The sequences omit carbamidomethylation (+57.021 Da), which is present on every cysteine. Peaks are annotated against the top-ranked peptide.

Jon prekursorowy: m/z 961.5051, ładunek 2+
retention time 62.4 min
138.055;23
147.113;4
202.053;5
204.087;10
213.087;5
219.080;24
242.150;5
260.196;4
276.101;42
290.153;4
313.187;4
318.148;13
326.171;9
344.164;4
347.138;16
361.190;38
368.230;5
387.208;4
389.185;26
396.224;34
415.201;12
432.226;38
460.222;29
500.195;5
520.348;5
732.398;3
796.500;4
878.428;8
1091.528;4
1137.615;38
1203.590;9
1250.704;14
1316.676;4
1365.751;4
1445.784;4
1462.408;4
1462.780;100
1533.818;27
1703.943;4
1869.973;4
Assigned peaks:
147.113  y1
260.196  y2
520.348  y4
796.500  y6
1137.615  y9
1250.704  y10
1462.780  y12
1533.818  y13
219.080  b2
276.101  b3
389.185  b4
460.222  b5
396.224  b5-CH4SO
361.190  a4
432.226  a5
213.087  internal PD
242.150  internal GLA
318.148  internal M(+15.99)GL
326.171  internal PDL
Hits:
1. AM(+15.99)GLAPDLPEDLYFLIK, probability 99%
Mods: oxidation on M2
Chemical formula: C90H140N18O26S
Theoretical neutral mass: 1920.9907 Da
Error: +2.6 ppm
Share of listed intensity explained: 77%
Bond coverage: 10 of 16
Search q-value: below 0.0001
Protein's organism: Nezara viridula
Order not fixed by the main ion series: A1-M2, P6-D7, P9-D11, L12-Y13, F14-L15

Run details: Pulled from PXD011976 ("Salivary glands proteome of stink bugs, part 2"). Organism of origin: Nezara viridula. Conditions of this sample: material: salivary glands; sex and stage: mature female; extract: soluble protein extract, trypsin digest. Proteins were cut into peptides with trypsin. Spectrometer: Q Exactive Plus.